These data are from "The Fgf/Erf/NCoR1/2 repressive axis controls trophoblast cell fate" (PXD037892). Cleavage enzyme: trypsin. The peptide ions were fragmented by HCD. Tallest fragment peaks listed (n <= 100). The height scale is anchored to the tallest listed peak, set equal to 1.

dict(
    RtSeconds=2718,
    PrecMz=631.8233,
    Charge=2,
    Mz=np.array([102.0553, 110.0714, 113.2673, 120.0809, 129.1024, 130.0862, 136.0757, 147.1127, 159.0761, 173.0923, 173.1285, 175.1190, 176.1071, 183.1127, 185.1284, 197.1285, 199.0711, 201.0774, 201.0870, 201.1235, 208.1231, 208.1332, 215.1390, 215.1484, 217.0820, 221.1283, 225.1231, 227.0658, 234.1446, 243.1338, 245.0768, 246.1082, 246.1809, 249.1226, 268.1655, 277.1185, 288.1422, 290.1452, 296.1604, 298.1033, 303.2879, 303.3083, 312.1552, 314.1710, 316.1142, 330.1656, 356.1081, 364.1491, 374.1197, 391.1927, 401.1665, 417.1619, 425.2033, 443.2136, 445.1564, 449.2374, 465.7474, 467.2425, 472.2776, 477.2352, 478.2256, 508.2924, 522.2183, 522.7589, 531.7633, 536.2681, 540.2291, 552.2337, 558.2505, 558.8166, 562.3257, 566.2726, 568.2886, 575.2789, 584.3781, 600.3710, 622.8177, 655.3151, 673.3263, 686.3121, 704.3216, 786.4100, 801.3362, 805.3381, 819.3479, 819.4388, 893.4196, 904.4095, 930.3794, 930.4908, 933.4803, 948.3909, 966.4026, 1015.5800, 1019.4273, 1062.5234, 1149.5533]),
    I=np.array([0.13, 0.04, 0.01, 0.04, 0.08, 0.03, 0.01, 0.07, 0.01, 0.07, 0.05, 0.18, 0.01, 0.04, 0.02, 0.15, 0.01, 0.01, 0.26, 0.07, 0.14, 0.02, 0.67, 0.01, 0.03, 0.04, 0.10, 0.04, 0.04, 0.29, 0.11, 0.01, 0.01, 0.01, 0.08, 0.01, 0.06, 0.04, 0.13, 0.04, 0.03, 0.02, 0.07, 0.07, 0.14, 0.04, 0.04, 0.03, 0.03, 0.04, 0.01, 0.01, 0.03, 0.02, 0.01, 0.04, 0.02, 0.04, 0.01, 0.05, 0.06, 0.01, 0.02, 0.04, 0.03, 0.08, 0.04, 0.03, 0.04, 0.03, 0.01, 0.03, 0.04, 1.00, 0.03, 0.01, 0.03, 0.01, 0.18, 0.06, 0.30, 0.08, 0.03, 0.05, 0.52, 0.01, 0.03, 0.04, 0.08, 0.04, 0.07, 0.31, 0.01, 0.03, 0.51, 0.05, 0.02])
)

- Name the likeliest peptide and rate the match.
  LSEFIHSNTSK
Probability correct: 0.99

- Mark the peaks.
  - y1, 147.1127
- y2, 234.1446
- y4, 449.2374
- y5, 536.2681
- y6, 673.3263
- y7, 786.4100
- y8, 933.4803
- y8++, 467.2425
- y9, 1062.5234
- y9++, 531.7633
- y10, 1149.5533
- y10++, 575.2789
- b2, 201.1235
- b3, 330.1656
- b4, 477.2352
- y1-H2O, 129.1024
- y1-NH3, 130.0862
- y6-H2O, 655.3151
- y9-H2O++, 522.7589
- y10-H2O++, 566.2726
- b2-H2O, 183.1127
- b3-H2O, 312.1552
- a2, 173.1285
- parent-H2O++, 622.8177
- int. SEF, 364.1491
- imm E, 102.0553
- imm H, 110.0714
- imm F, 120.0809
Apparently also in the isolation window: ELAEDEPSTDR (2+), giving y1 175.1190, b2 243.1338, y2 290.1452, b3 314.1710, y3 391.1927, b4 443.2136, y4 478.2256, y6 704.3216, y7 819.3479, y8 948.3909, y9 1019.4273